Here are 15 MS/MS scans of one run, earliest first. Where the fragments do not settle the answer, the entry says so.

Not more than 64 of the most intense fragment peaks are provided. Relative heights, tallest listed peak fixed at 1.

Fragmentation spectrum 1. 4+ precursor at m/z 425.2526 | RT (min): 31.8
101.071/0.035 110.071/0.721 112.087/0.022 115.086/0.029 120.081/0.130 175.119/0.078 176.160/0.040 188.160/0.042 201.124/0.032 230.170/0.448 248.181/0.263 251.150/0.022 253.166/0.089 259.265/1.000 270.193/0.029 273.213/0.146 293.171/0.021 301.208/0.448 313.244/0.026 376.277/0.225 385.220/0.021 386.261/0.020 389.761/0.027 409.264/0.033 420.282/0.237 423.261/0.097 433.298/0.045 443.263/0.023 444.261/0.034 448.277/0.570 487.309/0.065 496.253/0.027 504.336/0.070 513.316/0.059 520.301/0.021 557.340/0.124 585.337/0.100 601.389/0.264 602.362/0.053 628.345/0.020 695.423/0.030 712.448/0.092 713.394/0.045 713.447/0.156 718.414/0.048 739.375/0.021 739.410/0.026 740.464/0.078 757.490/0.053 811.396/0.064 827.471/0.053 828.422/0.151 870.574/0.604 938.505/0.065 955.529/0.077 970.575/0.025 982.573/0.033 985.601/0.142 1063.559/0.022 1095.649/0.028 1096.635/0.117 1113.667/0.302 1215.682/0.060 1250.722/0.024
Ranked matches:
#1 [TMT6plex]-AFHQDIRPQK[TMT6plex], 99%
Peak annotations: 376.277 is y1 | 504.336 is y2 | 601.389 is y3 | 757.490 is y4 | 253.166 is y4+++ | 870.574 is y5 | 985.601 is y6 | 1113.667 is y7 | 1250.722 is y8 | 301.208 is b1 | 448.277 is b2 | 585.337 is b3 | 293.171 is b3++ | 713.394 is b4 | 828.422 is b5 | 487.309 is y2-NH3 | 740.464 is y4-NH3 | 1095.649 is y7-H2O | 1096.635 is y7-NH3 | 811.396 is b5-NH3 | 273.213 is a1 | 420.282 is a2 | 270.193 is int IR | 385.220 is int DIR | 101.071 is immonium Q | 110.071 is immonium H | 112.087 is immonium R-NH3 | 120.081 is immonium F | 230.170 is cleaved tag

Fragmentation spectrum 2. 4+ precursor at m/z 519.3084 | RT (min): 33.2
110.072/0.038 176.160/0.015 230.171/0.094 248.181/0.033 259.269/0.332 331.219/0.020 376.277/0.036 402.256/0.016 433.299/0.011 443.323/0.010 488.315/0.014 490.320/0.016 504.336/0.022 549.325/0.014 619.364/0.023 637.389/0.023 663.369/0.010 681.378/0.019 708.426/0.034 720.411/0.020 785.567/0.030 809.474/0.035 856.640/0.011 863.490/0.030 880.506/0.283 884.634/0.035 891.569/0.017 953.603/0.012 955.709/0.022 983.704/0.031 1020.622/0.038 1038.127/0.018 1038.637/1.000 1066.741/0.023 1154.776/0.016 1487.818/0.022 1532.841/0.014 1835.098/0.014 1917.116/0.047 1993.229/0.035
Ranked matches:
#1 [TMT6plex]-K[TMT6plex]VVVVM[Oxidation]SHTDQK[TMT6plex], 90%
Peak annotations: 376.277 is y1 | 504.336 is y2 | 619.364 is y3 | 720.411 is y4 | 1487.818 is y11 | 785.567 is b3 | 884.634 is b4 | 983.704 is b5 | 1066.741 is b6-CH4SO | 856.640 is a4 | 955.709 is a5 | 110.072 is immonium H | 230.171 is cleaved tag

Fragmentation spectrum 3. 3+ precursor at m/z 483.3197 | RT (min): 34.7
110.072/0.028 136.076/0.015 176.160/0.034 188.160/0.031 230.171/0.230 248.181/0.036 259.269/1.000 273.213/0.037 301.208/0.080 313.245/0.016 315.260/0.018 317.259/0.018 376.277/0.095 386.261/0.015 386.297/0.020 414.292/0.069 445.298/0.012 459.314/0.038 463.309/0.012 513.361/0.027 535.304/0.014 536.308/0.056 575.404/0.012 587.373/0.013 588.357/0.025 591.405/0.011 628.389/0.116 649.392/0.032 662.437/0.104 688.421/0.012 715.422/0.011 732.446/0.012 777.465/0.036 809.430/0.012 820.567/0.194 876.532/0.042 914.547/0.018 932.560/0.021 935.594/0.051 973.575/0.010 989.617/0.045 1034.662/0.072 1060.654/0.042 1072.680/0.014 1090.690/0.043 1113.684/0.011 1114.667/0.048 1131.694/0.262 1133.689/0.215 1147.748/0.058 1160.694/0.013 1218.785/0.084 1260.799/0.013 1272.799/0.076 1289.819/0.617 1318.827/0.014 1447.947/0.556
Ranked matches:
#1 [TMT6plex]-AIVDSK[TMT6plex]K[TMT6plex], 99%
Peak annotations: 376.277 is y1 | 820.567 is y3 | 935.594 is y4 | 1034.662 is y5 | 1147.748 is y6 | 301.208 is b1 | 414.292 is b2 | 513.361 is b3 | 628.389 is b4 | 715.422 is b5 | 1072.680 is b6 | 273.213 is a1 | 386.297 is a2 | 1447.947 is p | 230.171 is cleaved tag

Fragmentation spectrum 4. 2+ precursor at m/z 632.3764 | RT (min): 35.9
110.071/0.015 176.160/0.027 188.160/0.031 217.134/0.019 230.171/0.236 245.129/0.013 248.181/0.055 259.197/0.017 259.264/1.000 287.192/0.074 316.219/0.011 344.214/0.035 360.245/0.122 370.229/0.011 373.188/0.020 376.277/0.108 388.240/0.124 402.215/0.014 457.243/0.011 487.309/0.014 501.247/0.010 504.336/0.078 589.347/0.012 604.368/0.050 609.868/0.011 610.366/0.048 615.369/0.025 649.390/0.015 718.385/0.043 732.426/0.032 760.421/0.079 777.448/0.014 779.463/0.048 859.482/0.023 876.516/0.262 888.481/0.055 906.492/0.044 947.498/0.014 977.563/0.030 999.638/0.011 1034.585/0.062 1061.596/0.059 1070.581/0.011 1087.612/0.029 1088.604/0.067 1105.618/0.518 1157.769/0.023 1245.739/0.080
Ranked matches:
#1 [TMT6plex]-GTPFQQK[TMT6plex], 99%
Peak annotations: 376.277 is y1 | 504.336 is y2 | 779.463 is y4 | 876.516 is y5 | 977.563 is y6 | 287.192 is b1 | 388.240 is b2 | 760.421 is b5 | 888.481 is b6 | 487.309 is y2-NH3 | 615.369 is y3-NH3 | 859.482 is y5-NH3 | 370.229 is b2-H2O | 259.197 is a1 | 360.245 is a2 | 732.426 is a5 | 373.188 is int PFQ | 501.247 is int PFQQ | 230.171 is cleaved tag

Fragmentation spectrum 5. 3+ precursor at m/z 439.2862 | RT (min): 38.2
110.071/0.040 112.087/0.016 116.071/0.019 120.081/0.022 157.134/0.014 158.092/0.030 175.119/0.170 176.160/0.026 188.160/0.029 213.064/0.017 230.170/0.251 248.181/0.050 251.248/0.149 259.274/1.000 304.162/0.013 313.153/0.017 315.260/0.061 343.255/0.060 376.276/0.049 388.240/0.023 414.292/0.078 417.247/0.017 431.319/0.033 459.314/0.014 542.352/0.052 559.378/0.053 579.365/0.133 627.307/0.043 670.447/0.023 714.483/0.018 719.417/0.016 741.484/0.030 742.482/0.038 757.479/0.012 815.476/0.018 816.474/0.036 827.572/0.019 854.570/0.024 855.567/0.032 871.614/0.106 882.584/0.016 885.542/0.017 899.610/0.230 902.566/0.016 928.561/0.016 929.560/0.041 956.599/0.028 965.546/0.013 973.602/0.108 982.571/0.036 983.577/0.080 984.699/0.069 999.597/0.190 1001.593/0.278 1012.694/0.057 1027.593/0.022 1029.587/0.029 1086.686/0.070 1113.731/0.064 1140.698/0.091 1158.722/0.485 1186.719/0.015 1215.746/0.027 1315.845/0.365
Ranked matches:
#1 [TMT6plex]-LAQK[TMT6plex]LER, 99%
Peak annotations: 175.119 is y1 | 304.162 is y2 | 417.247 is y3 | 902.566 is y5 | 973.602 is y6 | 343.255 is b1 | 414.292 is b2 | 542.352 is b3 | 899.610 is b4 | 1012.694 is b5 | 158.092 is y1-NH3 | 757.479 is y4-NH3 | 885.542 is y5-NH3 | 882.584 is b4-NH3 | 315.260 is a1 | 871.614 is a4 | 984.699 is a5 | 1315.845 is p | 112.087 is immonium R-NH3 | 230.170 is cleaved tag

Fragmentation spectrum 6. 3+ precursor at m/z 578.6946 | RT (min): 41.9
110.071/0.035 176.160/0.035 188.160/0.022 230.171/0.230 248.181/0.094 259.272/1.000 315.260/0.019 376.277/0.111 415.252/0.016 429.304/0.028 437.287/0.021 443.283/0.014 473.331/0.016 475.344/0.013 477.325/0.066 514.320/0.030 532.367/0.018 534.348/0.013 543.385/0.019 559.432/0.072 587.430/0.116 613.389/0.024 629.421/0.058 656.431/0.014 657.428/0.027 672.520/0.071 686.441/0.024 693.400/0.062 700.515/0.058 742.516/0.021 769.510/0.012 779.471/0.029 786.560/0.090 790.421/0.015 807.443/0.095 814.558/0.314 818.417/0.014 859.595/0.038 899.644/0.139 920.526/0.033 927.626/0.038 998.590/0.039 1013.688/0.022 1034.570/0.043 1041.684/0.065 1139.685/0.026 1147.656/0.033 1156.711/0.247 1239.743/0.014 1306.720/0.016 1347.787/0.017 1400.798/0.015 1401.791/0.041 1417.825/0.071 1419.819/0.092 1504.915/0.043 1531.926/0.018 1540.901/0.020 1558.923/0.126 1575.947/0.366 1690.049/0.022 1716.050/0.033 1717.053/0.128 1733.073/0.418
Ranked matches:
#1 [TMT6plex]-K[TMT6plex]ININDTTK[TMT6plex], 99%
Peak annotations: 376.277 is y1 | 477.325 is y2 | 693.400 is y4 | 807.443 is y5 | 920.526 is y6 | 1034.570 is y7 | 1147.656 is y8 | 587.430 is b1 | 700.515 is b2 | 814.558 is b3 | 1041.684 is b5 | 1156.711 is b6 | 790.421 is y5-NH3 | 1139.685 is b6-NH3 | 1239.743 is b7-H2O | 559.432 is a1 | 672.520 is a2 | 786.560 is a3 | 1013.688 is a5 | 230.171 is cleaved tag

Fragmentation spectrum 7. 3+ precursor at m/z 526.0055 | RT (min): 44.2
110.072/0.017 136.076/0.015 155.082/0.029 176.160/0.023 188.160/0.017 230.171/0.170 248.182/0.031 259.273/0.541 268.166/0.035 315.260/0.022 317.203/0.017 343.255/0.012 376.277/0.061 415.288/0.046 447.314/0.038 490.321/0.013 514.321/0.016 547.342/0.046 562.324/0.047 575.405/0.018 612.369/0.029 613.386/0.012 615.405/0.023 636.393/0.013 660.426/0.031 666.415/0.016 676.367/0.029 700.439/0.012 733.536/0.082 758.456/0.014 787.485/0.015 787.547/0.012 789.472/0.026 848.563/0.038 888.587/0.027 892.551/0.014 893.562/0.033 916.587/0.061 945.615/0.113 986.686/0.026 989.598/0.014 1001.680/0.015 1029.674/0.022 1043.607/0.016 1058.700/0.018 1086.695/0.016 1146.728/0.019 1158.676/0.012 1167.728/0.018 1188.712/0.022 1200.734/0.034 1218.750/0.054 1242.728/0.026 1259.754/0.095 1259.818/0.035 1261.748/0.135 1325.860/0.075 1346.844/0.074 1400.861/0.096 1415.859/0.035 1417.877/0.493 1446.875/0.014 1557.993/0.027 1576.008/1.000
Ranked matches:
#1 [TMT6plex]-SLK[TMT6plex]ELGNK[TMT6plex], 90%
Peak annotations: 376.277 is y1 | 490.321 is y2 | 547.342 is y3 | 660.426 is y4 | 789.472 is y5 | 1146.728 is y6 | 1259.818 is y7 | 317.203 is b1 | 787.547 is b3 | 916.587 is b4 | 1029.674 is b5 | 1086.695 is b6 | 1200.734 is b7 | 1001.680 is a5 | 1058.700 is a6 | 1576.008 is p | 230.171 is cleaved tag

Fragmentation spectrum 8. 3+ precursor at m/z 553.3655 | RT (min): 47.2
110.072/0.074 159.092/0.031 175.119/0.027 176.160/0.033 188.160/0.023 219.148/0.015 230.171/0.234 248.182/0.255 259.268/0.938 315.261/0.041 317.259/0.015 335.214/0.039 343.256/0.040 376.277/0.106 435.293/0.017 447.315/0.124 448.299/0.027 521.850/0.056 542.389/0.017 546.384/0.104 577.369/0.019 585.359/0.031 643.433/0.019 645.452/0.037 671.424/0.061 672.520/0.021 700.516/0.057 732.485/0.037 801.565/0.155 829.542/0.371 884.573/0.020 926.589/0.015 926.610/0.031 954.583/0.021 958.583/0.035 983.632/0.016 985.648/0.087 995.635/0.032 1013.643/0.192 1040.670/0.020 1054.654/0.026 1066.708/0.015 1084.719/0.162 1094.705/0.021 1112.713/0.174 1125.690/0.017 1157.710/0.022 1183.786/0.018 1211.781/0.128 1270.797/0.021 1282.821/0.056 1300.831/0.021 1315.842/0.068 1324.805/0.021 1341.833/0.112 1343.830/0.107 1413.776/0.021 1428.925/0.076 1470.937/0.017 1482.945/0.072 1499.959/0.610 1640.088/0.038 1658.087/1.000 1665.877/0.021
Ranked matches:
#1 [TMT6plex]-LK[TMT6plex]EPSVVAK[TMT6plex], 99%
Peak annotations: 376.277 is y1 | 447.315 is y2 | 546.384 is y3 | 645.452 is y4 | 732.485 is y5 | 958.583 is y7 | 1315.842 is y8 | 343.256 is b1 | 700.516 is b2 | 926.610 is b4 | 1013.643 is b5 | 1112.713 is b6 | 1211.781 is b7 | 1282.821 is b8 | 995.635 is b5-H2O | 1094.705 is b6-H2O | 315.261 is a1 | 672.520 is a2 | 801.565 is a3 | 985.648 is a5 | 1084.719 is a6 | 1183.786 is a7 | 1658.087 is p | 230.171 is cleaved tag

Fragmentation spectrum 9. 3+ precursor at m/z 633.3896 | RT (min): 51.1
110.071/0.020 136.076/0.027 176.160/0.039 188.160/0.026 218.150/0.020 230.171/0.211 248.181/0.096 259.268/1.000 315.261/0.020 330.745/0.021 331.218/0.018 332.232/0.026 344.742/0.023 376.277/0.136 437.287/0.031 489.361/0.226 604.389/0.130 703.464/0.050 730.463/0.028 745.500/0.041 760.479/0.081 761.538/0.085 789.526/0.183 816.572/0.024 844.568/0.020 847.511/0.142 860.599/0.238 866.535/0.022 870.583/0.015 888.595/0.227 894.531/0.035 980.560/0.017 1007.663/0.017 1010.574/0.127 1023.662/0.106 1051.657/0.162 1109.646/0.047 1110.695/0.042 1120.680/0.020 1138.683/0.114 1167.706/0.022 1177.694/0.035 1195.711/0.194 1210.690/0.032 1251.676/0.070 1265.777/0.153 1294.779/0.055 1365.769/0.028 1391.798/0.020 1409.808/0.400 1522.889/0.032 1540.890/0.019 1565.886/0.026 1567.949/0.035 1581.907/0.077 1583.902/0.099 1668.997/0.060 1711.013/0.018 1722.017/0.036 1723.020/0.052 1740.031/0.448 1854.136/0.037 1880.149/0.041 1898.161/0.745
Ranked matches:
#1 [TMT6plex]-TK[TMT6plex]TVYSGVDLK[TMT6plex], 99%
Peak annotations: 376.277 is y1 | 489.361 is y2 | 604.389 is y3 | 703.464 is y4 | 760.479 is y5 | 847.511 is y6 | 1010.574 is y7 | 1109.646 is y8 | 1210.690 is y9 | 1567.949 is y10 | 331.218 is b1 | 344.742 is b2++ | 789.526 is b3 | 888.595 is b4 | 1051.657 is b5 | 1138.683 is b6 | 1195.711 is b7 | 1294.779 is b8 | 1409.808 is b9 | 1522.889 is b10 | 870.583 is b4-H2O | 1120.680 is b6-H2O | 1177.694 is b7-H2O | 1391.798 is b9-H2O | 860.599 is a4 | 1023.662 is a5 | 1110.695 is a6 | 1898.161 is p | 136.076 is immonium Y | 230.171 is cleaved tag

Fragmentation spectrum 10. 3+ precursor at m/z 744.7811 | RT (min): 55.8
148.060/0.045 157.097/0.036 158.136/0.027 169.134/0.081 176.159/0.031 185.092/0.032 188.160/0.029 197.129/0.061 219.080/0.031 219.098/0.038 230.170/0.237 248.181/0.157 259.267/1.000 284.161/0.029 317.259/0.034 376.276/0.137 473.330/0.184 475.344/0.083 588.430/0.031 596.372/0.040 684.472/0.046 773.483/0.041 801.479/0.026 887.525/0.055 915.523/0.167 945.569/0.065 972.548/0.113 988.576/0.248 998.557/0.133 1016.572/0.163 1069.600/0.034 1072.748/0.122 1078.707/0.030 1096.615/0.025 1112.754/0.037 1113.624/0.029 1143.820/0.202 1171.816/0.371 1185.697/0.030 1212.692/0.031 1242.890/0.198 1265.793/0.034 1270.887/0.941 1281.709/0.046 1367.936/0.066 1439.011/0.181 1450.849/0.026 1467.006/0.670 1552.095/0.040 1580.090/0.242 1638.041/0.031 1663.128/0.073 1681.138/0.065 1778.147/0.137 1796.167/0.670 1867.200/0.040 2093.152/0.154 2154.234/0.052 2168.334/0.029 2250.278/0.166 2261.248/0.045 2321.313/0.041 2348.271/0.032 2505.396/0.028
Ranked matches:
#1 [TMT6plex]-K[TMT6plex]K[TMT6plex]QVVPVLTDAM[Oxidation]AE, 99%
Peak annotations: 148.060 is y1 | 219.098 is y2 | 1072.748 is b3 | 1171.816 is b4 | 1270.887 is b5 | 1367.936 is b6 | 684.472 is b6++ | 1467.006 is b7 | 1580.090 is b8 | 1681.138 is b9 | 1796.167 is b10 | 1867.200 is b11 | 1663.128 is b9-H2O | 1778.147 is b10-H2O | 1143.820 is a4 | 1242.890 is a5 | 1439.011 is a7 | 1552.095 is a8 | 169.134 is int VP-CO | 197.129 is int VP | 219.080 is int AM[Oxidation] | 230.170 is cleaved tag
Another precursor seems to contribute: [TMT6plex]-RVQSTNTPVSPAPSEEK[TMT6plex]GEWFTK[TMT6plex]PK[TMT6plex], 5+, precursor 744.22. Ions: 376.276 is y1 | 473.330 is y2 | 801.479 is b5 | 915.523 is b6 | 1016.572 is b7 | 1078.707 is y5 | 1113.624 is b8 | 1212.692 is b9 | 1450.849 is y8 | 2250.278 is y13 | 2321.313 is y14 | 2505.396 is y16

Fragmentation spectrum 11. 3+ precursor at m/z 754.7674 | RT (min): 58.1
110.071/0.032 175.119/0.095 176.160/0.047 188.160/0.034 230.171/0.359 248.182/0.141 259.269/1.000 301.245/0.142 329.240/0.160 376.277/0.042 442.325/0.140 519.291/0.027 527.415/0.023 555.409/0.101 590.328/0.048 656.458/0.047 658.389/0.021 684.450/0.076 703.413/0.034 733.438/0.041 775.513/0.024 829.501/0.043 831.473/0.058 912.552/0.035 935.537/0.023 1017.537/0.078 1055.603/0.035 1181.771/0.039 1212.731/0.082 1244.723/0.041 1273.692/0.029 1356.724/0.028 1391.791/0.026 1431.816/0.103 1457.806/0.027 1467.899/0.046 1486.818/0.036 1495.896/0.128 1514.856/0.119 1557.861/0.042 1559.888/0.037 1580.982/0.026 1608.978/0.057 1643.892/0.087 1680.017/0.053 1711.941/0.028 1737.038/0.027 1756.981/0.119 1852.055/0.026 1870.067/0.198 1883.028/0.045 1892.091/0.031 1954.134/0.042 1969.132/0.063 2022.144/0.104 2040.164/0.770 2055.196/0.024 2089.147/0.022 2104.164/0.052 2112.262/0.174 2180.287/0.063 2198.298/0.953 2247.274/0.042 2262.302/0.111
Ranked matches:
#1 [TMT6plex]-VLLEM[Oxidation]GK[TMT6plex]GEQIAGSSIR, 99%
Peak annotations: 175.119 is y1 | 519.291 is y5 | 590.328 is y6 | 703.413 is y7 | 1017.537 is y10 | 329.240 is b1 | 442.325 is b2 | 555.409 is b3 | 684.450 is b4 | 1559.888 is b10 | 1514.856 is y13-CH4SO | 1643.892 is y14-CH4SO | 1756.981 is y15-CH4SO | 1181.771 is b7-CH4SO | 1495.896 is b10-CH4SO | 1608.978 is b11-CH4SO | 1680.017 is b12-CH4SO | 1737.038 is b13-CH4SO | 1870.067 is b14-H2O | 935.537 is b14-H2O++ | 301.245 is a1 | 527.415 is a3 | 656.458 is a4 | 733.438 is p-CH4SO+++ | 2262.302 is p | 230.171 is cleaved tag

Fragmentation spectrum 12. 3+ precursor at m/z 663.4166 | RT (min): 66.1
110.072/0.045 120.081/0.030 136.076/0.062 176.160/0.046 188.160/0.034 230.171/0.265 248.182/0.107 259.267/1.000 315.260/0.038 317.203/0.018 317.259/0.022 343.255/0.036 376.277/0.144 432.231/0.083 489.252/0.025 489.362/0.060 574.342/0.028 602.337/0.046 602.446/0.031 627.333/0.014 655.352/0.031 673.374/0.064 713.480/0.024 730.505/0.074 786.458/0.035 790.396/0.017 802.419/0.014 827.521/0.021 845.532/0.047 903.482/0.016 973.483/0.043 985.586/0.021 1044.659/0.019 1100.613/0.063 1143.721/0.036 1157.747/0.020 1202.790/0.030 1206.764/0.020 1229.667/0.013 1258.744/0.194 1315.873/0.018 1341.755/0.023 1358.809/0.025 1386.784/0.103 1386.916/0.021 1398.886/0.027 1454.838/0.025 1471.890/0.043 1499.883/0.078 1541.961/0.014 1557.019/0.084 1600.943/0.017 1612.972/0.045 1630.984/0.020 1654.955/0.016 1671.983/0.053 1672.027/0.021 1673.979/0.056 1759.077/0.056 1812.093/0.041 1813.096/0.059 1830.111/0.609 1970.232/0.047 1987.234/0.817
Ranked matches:
#1 [TMT6plex]-SDGLALK[TMT6plex]DQLIK[TMT6plex], 99%
Peak annotations: 376.277 is y1 | 489.362 is y2 | 602.446 is y3 | 730.505 is y4 | 845.532 is y5 | 1202.790 is y6 | 1315.873 is y7 | 1386.916 is y8 | 1557.019 is y10 | 317.203 is b1 | 432.231 is b2 | 489.252 is b3 | 602.337 is b4 | 673.374 is b5 | 786.458 is b6 | 1143.721 is b7 | 1258.744 is b8 | 1499.883 is b10 | 1612.972 is b11 | 713.480 is y4-NH3 | 827.521 is y5-H2O | 574.342 is a4 | 1471.890 is a10 | 230.171 is cleaved tag

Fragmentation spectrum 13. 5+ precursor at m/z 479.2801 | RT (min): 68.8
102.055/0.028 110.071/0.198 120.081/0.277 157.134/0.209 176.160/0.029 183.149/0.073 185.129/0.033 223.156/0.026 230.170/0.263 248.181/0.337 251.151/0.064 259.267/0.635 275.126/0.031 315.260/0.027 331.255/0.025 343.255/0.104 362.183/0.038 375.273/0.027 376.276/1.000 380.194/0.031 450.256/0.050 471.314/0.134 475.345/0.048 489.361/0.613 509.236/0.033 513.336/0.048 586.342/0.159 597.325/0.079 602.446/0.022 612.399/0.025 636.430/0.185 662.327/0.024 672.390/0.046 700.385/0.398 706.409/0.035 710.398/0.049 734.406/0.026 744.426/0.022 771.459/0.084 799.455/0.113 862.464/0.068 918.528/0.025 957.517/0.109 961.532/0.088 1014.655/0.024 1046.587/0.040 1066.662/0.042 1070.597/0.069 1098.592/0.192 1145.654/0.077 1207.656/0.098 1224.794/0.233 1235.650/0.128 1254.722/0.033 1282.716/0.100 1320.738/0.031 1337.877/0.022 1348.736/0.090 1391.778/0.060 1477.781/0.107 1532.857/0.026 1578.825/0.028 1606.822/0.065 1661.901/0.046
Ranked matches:
#1 [TMT6plex]-AIGVSNFQVHHLEELLK[TMT6plex], 98%
Peak annotations: 376.276 is y1 | 489.361 is y2 | 602.446 is y3 | 471.314 is b3 | 771.459 is b6 | 918.528 is b7 | 1046.587 is b8 | 1145.654 is b9 | 1282.716 is b10 | 1532.857 is b12 | 1661.901 is b13 | 1254.722 is a10 | 362.183 is int HLE-H2O | 380.194 is int HLE | 509.236 is int HLEE | 102.055 is immonium E | 110.071 is immonium H | 120.081 is immonium F | 230.170 is cleaved tag

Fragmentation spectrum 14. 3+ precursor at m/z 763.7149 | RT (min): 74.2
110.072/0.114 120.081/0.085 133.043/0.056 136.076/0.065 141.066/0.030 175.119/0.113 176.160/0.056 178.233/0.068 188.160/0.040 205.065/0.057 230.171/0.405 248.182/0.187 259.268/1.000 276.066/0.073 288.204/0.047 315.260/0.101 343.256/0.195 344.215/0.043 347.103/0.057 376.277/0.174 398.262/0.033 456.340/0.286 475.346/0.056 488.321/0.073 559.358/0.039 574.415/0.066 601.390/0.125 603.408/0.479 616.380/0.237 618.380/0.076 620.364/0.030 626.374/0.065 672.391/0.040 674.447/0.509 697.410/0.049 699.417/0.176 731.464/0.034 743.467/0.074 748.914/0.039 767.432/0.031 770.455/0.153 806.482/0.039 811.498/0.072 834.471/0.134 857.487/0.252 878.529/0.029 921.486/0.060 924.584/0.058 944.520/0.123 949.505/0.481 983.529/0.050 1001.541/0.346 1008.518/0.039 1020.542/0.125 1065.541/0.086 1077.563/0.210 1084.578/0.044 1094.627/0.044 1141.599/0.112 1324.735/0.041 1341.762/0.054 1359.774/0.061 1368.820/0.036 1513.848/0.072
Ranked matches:
#1 [TMT6plex]-IIFAC[Carbamidomethyl]DAGM[Oxidation]GSSAM[Oxidation]GASILR, 99%
Peak annotations: 175.119 is y1 | 288.204 is y2 | 488.321 is y4 | 559.358 is y5 | 616.380 is y6 | 921.486 is y9 | 1008.518 is y10 | 1065.541 is y11 | 343.256 is b1 | 456.340 is b2 | 603.408 is b3 | 674.447 is b4 | 834.471 is b5 | 949.505 is b6 | 1020.542 is b7 | 1077.563 is b8 | 699.417 is y7-CH4SO | 770.455 is y8-CH4SO | 857.487 is y9-CH4SO | 944.520 is y10-CH4SO | 1001.541 is y11-CH4SO | 315.260 is a1 | 806.482 is a5 | 205.065 is int GM[Oxidation] | 276.066 is int C[Carbamidomethyl]D | 347.103 is int AC[Carbamidomethyl]D | 120.081 is immonium F | 133.043 is immonium C(cam) | 230.171 is cleaved tag

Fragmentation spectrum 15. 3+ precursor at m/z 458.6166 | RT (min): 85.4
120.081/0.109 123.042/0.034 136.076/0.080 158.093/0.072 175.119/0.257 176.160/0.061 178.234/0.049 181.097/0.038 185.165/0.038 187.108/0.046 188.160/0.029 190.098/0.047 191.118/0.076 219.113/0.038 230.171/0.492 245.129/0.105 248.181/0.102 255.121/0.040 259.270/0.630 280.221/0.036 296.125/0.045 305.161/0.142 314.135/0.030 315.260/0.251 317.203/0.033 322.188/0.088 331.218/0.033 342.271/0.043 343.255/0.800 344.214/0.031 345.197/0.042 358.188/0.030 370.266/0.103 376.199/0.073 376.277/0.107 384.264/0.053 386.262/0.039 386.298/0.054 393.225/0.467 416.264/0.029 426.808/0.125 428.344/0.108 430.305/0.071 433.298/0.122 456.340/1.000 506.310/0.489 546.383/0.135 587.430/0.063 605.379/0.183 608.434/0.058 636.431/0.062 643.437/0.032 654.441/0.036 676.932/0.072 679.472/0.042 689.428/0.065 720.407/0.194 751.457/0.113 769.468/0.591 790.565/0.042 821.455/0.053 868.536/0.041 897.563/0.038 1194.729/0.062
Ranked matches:
#1 [TMT6plex]-IIPTDVIAFR, 50%
#2 [TMT6plex]-IIPTDVLAFR, 50%
Peak annotations (best match): 175.119 is y1 | 322.188 is y2 | 393.225 is y3 | 506.310 is y4 | 605.379 is y5 | 720.407 is y6 | 821.455 is y7 | 343.255 is b1 | 456.340 is b2 | 654.441 is b4 | 769.468 is b5 | 868.536 is b6 | 158.093 is y1-NH3 | 305.161 is y2-NH3 | 376.199 is y3-NH3 | 636.431 is b4-H2O | 751.457 is b5-H2O | 315.260 is a1 | 428.344 is a2 | 191.118 is int AF-CO | 219.113 is int AF | 296.125 is int PTD-H2O | 314.135 is int PTD | 120.081 is immonium F | 230.171 is cleaved tag

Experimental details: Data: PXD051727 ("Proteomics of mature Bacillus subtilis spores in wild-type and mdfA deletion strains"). This one is from Bacillus subtilis PY79. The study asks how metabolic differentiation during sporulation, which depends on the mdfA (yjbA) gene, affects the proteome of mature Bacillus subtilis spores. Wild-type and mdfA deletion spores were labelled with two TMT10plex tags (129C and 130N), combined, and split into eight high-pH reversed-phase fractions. Protein digestion was performed with trypsin. The peptides were measured on Orbitrap Fusion.